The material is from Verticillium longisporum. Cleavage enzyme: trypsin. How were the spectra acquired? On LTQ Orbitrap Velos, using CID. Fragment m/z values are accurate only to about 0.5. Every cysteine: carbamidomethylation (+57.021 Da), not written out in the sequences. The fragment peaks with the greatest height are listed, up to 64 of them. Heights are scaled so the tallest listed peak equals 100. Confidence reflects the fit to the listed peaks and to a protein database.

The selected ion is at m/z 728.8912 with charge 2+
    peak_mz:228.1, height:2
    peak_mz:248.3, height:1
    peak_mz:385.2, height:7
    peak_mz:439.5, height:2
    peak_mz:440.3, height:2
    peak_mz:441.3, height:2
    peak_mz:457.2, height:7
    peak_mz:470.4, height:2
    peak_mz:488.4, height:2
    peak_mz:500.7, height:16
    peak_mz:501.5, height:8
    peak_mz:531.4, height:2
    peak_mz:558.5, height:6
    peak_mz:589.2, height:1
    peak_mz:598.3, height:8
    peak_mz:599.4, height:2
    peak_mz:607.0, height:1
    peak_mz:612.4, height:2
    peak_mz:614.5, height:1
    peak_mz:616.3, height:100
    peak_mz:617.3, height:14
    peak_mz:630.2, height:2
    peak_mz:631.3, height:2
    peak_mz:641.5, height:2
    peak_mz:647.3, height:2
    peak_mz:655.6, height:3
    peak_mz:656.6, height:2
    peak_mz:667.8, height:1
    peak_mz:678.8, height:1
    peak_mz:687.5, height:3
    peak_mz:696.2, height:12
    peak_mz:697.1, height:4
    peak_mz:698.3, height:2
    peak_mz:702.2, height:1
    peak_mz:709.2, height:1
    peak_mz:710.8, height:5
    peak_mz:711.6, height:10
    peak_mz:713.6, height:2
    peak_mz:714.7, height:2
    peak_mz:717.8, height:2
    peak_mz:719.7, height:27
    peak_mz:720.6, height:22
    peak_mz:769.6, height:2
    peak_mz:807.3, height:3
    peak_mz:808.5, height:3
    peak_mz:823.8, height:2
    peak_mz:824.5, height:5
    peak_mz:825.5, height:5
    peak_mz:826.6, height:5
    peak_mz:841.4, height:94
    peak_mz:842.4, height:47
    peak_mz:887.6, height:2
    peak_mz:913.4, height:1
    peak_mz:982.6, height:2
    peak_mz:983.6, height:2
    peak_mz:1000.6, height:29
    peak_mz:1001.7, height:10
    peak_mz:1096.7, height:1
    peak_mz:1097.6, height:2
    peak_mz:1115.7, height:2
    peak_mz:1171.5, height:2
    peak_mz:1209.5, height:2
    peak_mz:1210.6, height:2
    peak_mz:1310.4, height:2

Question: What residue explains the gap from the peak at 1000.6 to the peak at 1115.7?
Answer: The residue matching the gap of 115.1 is aspartate (D), residue mass 115.0.

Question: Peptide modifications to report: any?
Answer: No, there is none to report.

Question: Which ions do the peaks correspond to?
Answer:
616.3  y_6
887.6  y_8 +RD
1000.6  y_9 +I
500.7  y_9++
1115.7  y_10 +D
558.5  y_10++
228.1  b_2 +NL
457.2  b_4 +ND
841.4  b_7 +IRD
598.3  y_6-H2O
982.6  y_9-H2O
1097.6  y_10-H2O
440.3  b_4-NH3
824.5  b_7-NH3
719.7  precursor-H2O++
617.3  y_6 13C
842.4  b_7 13C
1001.7  y_9 13C

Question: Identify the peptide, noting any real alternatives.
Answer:
  NLNDIRDPGTLTK (confident, 99%)

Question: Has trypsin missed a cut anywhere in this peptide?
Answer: The peptide has 1, after R6.

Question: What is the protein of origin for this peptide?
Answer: carbonic anhydrase (BN1723_000503, A0A0G4M5T2), residues 1372 to 1384; number of other genes with the same peptide: 5.